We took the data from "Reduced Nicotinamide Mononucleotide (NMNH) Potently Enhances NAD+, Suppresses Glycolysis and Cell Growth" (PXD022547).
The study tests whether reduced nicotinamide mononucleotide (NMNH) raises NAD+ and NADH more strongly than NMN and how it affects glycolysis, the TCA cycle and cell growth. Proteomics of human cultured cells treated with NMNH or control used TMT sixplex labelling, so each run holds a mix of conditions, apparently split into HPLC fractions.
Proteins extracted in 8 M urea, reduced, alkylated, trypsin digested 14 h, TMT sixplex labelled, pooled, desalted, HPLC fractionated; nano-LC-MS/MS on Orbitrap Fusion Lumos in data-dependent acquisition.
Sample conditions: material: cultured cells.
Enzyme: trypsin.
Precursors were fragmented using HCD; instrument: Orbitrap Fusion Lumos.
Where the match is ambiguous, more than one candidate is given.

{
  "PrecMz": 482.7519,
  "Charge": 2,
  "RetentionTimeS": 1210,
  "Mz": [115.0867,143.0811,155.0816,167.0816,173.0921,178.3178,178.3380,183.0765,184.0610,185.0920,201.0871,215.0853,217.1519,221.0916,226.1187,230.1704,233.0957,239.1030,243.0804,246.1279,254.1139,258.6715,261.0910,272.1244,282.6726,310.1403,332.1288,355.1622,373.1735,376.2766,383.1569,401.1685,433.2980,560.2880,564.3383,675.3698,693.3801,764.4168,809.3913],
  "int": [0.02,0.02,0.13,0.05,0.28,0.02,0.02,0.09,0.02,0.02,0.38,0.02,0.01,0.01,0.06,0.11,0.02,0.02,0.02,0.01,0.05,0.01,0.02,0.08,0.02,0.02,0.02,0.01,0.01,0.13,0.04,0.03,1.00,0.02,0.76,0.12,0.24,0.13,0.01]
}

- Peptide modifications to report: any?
  The answer is yes: a TMT 6/10/11-plex tag on K7.

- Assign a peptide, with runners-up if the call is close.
  1. EAAEMGK[+229.1629] (confidence 0.99)

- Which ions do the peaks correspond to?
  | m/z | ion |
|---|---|
| 115.0867 | AA-CO internal |
| 143.0811 | AA internal |
| 173.0921 | a2 |
| 183.0765 | b2-H2O |
| 201.0871 | b2 |
| 230.1704 | tag ion |
| 233.0957 | EM-CO internal |
| 243.0804 | EM-H2O internal |
| 254.1139 | b3-H2O |
| 261.0910 | EM internal |
| 272.1244 | b3 |
| 332.1288 | AEM internal |
| 373.1735 | a4 |
| 376.2766 | y1 |
| 383.1569 | b4-H2O |
| 401.1685 | b4 |
| 433.2980 | y2 |
| 564.3383 | y3 |
| 675.3698 | y4-H2O |
| 693.3801 | y4 |
| 764.4168 | y5 |

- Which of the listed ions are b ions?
  b2, b3 and b4.